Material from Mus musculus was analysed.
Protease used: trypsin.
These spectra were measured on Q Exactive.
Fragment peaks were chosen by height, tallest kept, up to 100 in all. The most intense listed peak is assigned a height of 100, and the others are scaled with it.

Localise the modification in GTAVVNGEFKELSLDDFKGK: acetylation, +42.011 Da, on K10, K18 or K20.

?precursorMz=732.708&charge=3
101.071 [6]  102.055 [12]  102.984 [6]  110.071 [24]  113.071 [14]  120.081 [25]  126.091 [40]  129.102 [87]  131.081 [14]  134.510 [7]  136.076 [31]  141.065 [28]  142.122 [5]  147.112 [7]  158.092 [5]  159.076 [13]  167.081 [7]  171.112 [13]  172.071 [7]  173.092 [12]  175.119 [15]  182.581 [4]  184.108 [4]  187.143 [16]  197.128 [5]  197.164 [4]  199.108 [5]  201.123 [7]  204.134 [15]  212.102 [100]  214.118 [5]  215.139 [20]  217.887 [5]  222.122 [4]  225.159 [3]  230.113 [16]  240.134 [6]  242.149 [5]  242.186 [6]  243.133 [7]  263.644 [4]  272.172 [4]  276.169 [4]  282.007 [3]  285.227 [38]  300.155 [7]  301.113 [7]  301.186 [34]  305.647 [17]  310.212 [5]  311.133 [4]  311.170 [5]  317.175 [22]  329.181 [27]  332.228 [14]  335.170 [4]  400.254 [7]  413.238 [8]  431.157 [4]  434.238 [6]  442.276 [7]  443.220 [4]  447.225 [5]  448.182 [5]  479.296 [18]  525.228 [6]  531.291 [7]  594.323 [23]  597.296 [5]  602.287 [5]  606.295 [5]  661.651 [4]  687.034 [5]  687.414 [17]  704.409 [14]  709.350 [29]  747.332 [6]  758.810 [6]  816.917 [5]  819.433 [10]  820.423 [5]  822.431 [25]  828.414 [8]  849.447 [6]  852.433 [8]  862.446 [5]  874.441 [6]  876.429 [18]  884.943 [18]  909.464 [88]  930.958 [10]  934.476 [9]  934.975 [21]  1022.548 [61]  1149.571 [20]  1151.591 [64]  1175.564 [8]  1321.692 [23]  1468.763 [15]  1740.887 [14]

The site turns out to be K10: GTAVVNGEFK[Acetyl]ELSLDDFKGK. Take y8+ at 909.464, y9+ at 1022.548 and y10+ at 1151.591: this evidence fits K10 and not K18. The fragment evidence, y8+ at 909.464, y9+ at 1022.548 and y10+ at 1151.591, agrees with K10 but not with K20.

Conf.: firm, 99%
Fragment assignments:
102.06: imm(E)
120.08: imm(F)
126.09: imm(K(ac)-NH3)
129.10: y1-H2O+
131.08: a2+
141.07: b2-H2O+
147.11: y1+
159.08: b2+
171.11: internal-AV
172.07: internal-NG
173.09: internal-TA
201.12: internal-LS
204.13: y2+
212.10: b3-H2O+
214.12: internal-VN
215.14: internal-EL-CO
230.11: b3+
243.13: internal-EL
276.17: internal-FK
300.16: internal-K[Acetyl]E
301.11: internal-NGE
301.19: a4+
311.17: b4-H2O+
329.18: b4+
332.23: y3+
413.24: internal-K[Acetyl]EL
447.23: internal-EFK[Acetyl]
448.18: internal-NGEF
479.30: y4+
594.32: y5+
709.35: y6+
822.43: y7+
876.43: y15-NH3++
884.94: y15++
909.46: y8+
934.48: y16++
1022.55: y9+
1151.59: y10+
1321.69: y11+
1468.76: y12+